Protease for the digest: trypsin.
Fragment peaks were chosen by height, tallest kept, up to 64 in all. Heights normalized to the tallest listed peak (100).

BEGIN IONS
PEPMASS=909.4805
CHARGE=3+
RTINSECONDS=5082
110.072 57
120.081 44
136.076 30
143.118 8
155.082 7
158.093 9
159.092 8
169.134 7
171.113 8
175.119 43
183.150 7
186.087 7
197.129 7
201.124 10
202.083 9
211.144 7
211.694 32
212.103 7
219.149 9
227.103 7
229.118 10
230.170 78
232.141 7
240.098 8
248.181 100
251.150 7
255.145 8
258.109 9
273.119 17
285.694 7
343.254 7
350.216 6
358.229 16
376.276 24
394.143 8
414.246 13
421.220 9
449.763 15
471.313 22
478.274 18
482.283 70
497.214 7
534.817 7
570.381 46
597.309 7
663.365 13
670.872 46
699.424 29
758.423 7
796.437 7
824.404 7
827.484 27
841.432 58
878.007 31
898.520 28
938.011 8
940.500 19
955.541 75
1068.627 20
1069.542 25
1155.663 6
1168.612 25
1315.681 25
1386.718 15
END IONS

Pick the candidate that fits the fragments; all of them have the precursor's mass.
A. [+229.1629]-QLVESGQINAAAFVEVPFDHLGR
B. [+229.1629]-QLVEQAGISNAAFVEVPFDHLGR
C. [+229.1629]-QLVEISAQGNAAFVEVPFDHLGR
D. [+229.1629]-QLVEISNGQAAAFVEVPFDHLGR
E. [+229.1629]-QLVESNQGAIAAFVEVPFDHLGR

Best fit: B

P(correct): 0.90
Fragment matches:
- 110.072: imm(H)
- 120.081: imm(F)
- 143.118: int GI-CO
- 158.093: y1-NH3
- 169.134: int VP-CO
- 171.113: int GI
- 175.119: y1
- 186.087: int NA
- 197.129: int VP
- 201.124: int IS
- 202.083: int SN
- 229.118: int VE
- 230.170: cleaved tag
- 232.141: y2
- 240.098: int EQ-H2O
- 251.150: int HL
- 258.109: int EQ
- 273.119: int SNA
- 358.229: b1
- 421.220: y7^2+
- 471.313: b2
- 482.283: y4
- 497.214: int PFDH
- 570.381: b3
- 597.309: y5
- 699.424: b4
- 824.404: y7-NH3
- 827.484: b5
- 841.432: y7
- 898.520: b6
- 940.500: y8
- 955.541: b7
- 1068.627: b8
- 1069.542: y9
- 1155.663: b9
- 1168.612: y10
- 1315.681: y11
- 1386.718: y12